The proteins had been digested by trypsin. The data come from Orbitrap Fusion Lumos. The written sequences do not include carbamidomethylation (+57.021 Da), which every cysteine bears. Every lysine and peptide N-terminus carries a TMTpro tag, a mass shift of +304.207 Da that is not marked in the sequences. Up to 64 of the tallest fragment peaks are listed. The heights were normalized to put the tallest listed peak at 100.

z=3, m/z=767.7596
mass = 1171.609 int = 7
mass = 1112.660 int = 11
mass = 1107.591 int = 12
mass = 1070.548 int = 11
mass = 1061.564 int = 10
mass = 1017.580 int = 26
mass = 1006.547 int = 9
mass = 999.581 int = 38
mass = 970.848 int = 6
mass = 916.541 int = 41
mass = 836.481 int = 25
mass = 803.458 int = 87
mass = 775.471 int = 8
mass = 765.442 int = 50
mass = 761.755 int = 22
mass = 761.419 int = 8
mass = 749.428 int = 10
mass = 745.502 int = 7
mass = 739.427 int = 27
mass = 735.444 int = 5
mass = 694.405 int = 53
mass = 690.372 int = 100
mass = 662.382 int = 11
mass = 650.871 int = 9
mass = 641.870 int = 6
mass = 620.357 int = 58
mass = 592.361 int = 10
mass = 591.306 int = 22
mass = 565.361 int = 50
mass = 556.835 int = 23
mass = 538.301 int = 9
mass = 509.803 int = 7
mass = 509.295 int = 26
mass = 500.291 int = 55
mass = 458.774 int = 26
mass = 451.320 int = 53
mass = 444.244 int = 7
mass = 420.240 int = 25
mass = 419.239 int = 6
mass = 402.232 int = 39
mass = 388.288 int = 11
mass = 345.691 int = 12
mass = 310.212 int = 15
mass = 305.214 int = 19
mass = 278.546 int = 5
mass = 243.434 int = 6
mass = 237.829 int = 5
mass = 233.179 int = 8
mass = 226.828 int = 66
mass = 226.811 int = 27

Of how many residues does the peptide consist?
17 residues long.

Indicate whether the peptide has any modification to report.
Yes; deamidation on N1 and oxidation on M12.

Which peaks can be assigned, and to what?
451.320 → y(1) +K
565.361 → y(2) +N
694.405 → y(3) +E
765.442 → y(4) +A
836.481 → y(5) +A
1070.548 → y(7) +SM[Oxidation]
420.240 → b(1) +N[Deamidated]
591.306 → b(4) +GGG
690.372 → b(5) +V
803.458 → b(6) +I
916.541 → b(7) +L
1017.580 → b(8) +T
1006.547 → y(7)-CH4SO
1107.591 → y(8)-CH4SO
999.581 → b(8)-H2O
1112.660 → b(9)-H2O
662.382 → a(5)
761.755 → precursor-H2O^3
305.214 → intact tag

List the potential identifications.
- N[Deamidated]GGGVILTITSM[Oxidation]AAENK: firm, 99%

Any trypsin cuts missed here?
Missed cleavages: none.